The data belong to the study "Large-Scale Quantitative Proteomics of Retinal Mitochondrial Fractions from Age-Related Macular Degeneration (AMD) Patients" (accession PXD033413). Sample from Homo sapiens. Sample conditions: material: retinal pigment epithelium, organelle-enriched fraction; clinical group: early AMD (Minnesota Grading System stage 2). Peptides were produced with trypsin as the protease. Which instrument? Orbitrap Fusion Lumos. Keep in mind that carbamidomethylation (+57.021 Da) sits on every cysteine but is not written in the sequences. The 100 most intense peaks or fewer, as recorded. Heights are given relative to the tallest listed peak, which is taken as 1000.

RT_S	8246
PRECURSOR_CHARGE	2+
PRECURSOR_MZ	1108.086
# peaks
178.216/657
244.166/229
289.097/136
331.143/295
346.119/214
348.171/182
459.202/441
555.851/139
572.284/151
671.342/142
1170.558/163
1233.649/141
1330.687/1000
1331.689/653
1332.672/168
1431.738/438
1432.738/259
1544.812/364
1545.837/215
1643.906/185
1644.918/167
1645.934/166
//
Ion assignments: 244.166 -> y2, 289.097 -> int(CQ), 331.143 -> b3, 346.119 -> int(GCQ), 459.202 -> b4, 572.284 -> b5, 1233.649 -> y11, 1330.687 -> y12, 1331.689 -> y12 isotope, 1431.738 -> y13, 1432.738 -> y13 isotope, 1544.812 -> y14, 1643.906 -> y15, 1644.918 -> y15 isotope, 1645.934 -> y15 2nd isotope
Sequence: LGCQIVLTPELEGAEFTLPK (strong, 90%)
Elemental formula: C100H163N23O31S
Bond coverage: 8 of 19
Source protein: Ferredoxin-2, mitochondrial (FDX2, Q6P4F2)
Location: 149-168
Protein's organism: Homo sapiens
Observed mass: 2214.157 Da
Order not shown by the fragments: L1-C3, E10-L18, P19-K20